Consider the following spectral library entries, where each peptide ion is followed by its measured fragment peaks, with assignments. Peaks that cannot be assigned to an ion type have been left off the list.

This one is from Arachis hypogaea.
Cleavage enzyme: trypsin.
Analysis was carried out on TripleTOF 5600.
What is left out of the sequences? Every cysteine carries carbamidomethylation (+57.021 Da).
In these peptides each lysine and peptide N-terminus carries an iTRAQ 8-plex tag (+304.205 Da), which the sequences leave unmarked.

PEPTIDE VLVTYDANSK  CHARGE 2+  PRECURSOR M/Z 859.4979
376.292 17 "a1" | 404.278 210 "b1" | 451.322 21 "y1"
489.376 17 "a2" | 517.362 152 "b2" | 538.352 25 "y2"
588.436 15 "a3" | 616.427 79 "b3" | 652.394 24 "y3"
699.460 12 "b4-H2O" | 717.476 26 "b4" | 723.433 56 "y4"
838.473 18 "y5" | 995.578 52 "b6" | 1001.510 19 "y6"
1102.571 66 "y7" | 1180.639 15 "b8" | 1201.643 42 "y8"
1314.724 64 "y9" | 1717.988 999 "prec"
ID confidence: secure, 99%

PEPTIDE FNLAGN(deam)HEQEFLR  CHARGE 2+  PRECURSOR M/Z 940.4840
424.280 292 "a1" | 435.266 289 "y3" | 452.278 575 "b1"
538.330 168 "a2" | 566.313 284 "b2" | 675.335 198 "y5-NH3"
679.409 451 "b3" | 692.375 226 "y5" | 723.349 148 "b10^2+"
750.439 171 "b4" | 922.485 490 "b6" | 958.470 999 "y7"
1130.532 282 "y9" | 1201.577 538 "y10" | 1314.652 370 "y11"
1428.671 566 "y12"
ID confidence: secure, 99%